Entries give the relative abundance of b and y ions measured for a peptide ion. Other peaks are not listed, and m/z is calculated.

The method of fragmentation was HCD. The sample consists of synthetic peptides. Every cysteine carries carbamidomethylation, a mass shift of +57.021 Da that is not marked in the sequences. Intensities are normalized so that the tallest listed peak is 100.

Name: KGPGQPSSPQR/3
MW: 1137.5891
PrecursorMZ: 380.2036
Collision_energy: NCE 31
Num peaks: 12
175.119 37 y1+
186.124 5 b2+
200.619 28 y3++
234.632 3 b5++
303.178 20 y2+
336.177 12 y6++
340.198 25 b4+
400.230 100 y3+
468.257 35 b5+
487.262 70 y4+
574.294 57 y5+
671.347 43 y6+

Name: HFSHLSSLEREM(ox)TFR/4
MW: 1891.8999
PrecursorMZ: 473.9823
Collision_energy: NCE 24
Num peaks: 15
175.119 3 y1+
255.116 20 b4++
285.135 2 b2+
311.658 18 b5++
355.174 15 b6++
372.167 2 b3+
492.732 7 y7++
507.921 2 y12+++
509.226 43 b4+
536.931 6 y13+++
549.274 7 y8++
585.954 24 y14+++
592.790 36 y9++
636.306 100 y10++
692.848 14 y11++

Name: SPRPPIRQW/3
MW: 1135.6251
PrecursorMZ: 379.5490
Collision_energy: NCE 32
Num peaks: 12
205.097 11 y1+
219.627 12 b4++
341.193 49 b3+
398.727 8 y6++
402.746 12 b7++
438.246 17 b4+
476.777 20 y7++
489.257 46 y3+
525.304 100 y8++
602.341 18 y4+
699.394 31 y5+
796.446 57 y6+

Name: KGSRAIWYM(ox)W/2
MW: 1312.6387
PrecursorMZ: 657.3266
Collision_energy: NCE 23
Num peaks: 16
186.124 1 b2+
205.097 14 y1+
352.133 35 y2+
429.257 3 b4+
481.764 7 b8++
500.294 3 b5+
515.196 17 y3+
555.282 100 b9++
593.279 2 y9++
613.378 26 b6+
701.275 12 y4+
799.457 24 b7+
962.521 37 b8+
1109.556 14 b9+
1128.530 3 y8+
1185.551 21 y9+

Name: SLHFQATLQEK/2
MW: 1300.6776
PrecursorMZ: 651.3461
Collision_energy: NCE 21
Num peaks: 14
147.113 7 y1+
201.123 6 b2+
276.155 5 y2+
338.182 22 b3+
485.251 8 b4+
551.288 100 y9++
613.309 7 b5+
684.346 6 b6+
689.383 14 y6+
817.441 13 y7+
898.478 6 b8+
964.510 31 y8+
1026.537 6 b9+
1155.579 6 b10+

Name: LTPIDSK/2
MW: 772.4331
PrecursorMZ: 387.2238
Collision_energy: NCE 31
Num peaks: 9
147.113 7 y1+
215.139 30 b2+
234.145 46 y2+
280.158 50 y5++
330.682 2 y6++
349.172 42 y3+
462.256 17 y4+
559.309 100 y5+
660.356 7 y6+

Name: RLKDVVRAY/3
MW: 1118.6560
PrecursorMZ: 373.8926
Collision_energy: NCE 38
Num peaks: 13
182.081 17 y1+
253.118 9 y2+
257.161 27 b4++
270.192 35 b2+
398.287 30 b3+
409.219 37 y3+
434.280 3 b7++
508.288 100 y4+
513.314 42 b4+
607.356 46 y5+
612.383 4 b5+
722.383 68 y6+
850.478 4 y7+

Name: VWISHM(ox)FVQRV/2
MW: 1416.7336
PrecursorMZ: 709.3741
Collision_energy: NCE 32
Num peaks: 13
286.155 100 b2+
399.239 5 b3+
402.246 9 y3+
466.742 22 y7++
501.314 10 y4+
510.258 23 y8++
566.800 22 y9++
648.383 23 y5+
659.840 31 y10++
795.418 17 y6+
932.477 14 y7+
1019.509 48 y8+
1132.593 24 y9+